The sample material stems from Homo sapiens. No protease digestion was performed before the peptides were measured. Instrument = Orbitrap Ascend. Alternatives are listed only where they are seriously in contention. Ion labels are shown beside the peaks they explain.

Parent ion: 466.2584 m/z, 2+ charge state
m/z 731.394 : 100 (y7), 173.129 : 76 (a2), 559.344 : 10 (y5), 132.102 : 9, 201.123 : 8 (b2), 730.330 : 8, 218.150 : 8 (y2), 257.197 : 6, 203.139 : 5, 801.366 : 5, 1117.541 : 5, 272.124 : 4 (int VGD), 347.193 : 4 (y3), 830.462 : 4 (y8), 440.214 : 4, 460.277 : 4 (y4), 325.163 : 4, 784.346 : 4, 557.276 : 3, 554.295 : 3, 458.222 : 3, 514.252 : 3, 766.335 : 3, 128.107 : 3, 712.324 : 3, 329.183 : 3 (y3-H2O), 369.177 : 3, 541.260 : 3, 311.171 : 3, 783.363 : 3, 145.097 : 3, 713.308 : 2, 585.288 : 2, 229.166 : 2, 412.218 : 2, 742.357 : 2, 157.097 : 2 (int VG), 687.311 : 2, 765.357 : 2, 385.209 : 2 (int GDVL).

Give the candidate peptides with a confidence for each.
TVGDVLEAK 99%

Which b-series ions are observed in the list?
b2.

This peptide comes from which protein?
Inosine-5'-monophosphate dehydrogenase 1 (IMPDH1, P20839), residues 126 to 134.

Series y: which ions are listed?
y2, y3, y4, y5, y7 and y8.